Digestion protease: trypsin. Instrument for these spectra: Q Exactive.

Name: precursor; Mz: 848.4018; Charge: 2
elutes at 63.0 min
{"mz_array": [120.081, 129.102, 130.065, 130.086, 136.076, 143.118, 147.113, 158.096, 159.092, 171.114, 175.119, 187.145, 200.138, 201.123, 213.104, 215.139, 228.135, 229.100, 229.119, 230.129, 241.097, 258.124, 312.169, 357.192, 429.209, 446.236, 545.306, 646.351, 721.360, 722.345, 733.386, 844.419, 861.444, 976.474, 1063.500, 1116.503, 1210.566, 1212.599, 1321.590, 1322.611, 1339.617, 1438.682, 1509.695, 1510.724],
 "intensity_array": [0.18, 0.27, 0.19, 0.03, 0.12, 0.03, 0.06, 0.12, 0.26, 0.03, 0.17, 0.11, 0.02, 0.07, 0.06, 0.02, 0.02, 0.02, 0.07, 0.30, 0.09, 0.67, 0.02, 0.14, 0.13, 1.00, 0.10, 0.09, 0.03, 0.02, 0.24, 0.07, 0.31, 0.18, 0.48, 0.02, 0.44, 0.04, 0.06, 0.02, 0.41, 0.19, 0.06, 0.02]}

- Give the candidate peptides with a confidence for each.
  1. WAVEFSDQSTVPSSR (0.99)

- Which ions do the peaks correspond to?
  {"y4": 446.236, "b2": 258.124, "y10": 1063.500, "y11": 1210.566, "y12": 1339.617, "y8": 861.444, "a2": 230.129, "Imm-W": 159.092, "y7": 733.386, "y13": 1438.682, "Imm-F": 120.081, "y9": 976.474, "y1": 175.119, "b3": 357.192, "y4-17": 429.209, "y5": 545.306, "y6": 646.351, "internal VE": 229.119, "internal TV": 201.123, "y8-17": 844.419, "y12-18": 1321.590, "internal AV": 171.114, "internal AV-28": 143.118}

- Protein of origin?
  ER membrane protein complex subunit 4 (AT9943_LOCUS18832, A0A7G2F9S3), residues 14 to 28 (other genes whose proteins hold it: 3).

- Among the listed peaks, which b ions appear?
  b2 and b3.